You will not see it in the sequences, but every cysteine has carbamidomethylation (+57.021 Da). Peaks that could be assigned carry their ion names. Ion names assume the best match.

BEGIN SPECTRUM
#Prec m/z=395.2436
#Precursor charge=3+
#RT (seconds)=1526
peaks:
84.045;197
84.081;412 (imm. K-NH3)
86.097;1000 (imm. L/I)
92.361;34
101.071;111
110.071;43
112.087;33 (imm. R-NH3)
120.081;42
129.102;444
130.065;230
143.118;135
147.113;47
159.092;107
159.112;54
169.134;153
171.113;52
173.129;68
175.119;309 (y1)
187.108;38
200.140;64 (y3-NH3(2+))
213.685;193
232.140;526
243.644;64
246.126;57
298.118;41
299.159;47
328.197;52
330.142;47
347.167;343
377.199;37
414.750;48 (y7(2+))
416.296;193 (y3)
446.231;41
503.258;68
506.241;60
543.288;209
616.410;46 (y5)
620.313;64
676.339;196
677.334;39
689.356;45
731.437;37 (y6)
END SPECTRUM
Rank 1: KLNPDTVIKR, high, 99%
Mods: none | Formula: C52H94N16O15 | Mass error: +0.4 ppm | Matched intensity: 36% | Cleavages seen: 5 of 9 | Protein: Peptidase C14 caspase domain-containing protein (DPMN_178169, A0A9D4IIF4) | Protein positions: 72-81 | Observed mass: 1182.709 Da

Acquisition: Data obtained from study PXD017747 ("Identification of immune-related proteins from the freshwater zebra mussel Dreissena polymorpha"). Taxon: Dreissena polymorpha. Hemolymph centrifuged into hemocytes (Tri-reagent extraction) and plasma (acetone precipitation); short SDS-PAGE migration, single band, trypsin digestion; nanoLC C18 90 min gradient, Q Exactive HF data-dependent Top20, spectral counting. The peptides result from digestion with trypsin. Which instrument? Q Exactive HF.